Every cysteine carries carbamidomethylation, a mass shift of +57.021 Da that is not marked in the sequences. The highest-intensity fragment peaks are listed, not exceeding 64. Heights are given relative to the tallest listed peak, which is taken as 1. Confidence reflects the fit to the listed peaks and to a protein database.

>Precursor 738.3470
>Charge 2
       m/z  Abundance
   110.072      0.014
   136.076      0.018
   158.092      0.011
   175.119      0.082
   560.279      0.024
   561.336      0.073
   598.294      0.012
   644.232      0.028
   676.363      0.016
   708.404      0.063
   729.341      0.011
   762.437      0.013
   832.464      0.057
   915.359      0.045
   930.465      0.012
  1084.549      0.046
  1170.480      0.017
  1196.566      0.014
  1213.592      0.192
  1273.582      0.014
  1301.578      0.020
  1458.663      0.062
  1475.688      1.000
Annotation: 1475.688 precursor, 1213.592 y10, 175.119 y1, 561.336 y5, 832.464 y7, 1084.549 y9, 915.359 b7, 644.232 b5, 1301.578 b11, 1170.480 b10-H2O, 676.363 y6, 1196.566 y10-NH3, 1273.582 a11, 110.072 H immonium, 598.294 y10-H2O 2+, 930.465 y8-NH3, 729.341 precursor-H2O 2+, 158.092 y1-NH3
Peptide candidates: {"FDEHDRDSVSLR": "confident, 99%"}
Error: -0.4 ppm; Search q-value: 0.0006; Measured neutral mass: 1474.679 Da; Order taken from the database: F1-D2, H4-D5, S8-L11

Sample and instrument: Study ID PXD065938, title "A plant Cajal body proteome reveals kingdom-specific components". The biological material was derived from Nicotiana benthamiana. Sample details: material: leaf; extract: streptavidin-enriched biotinylated proteins; treatment: biotin labelling; method: Q Exactive HF, top7; pooled peak list. The peptides come from proteins digested with trypsin. Where isotope peaks gave a fragment's charge, it was converted to its singly charged m/z.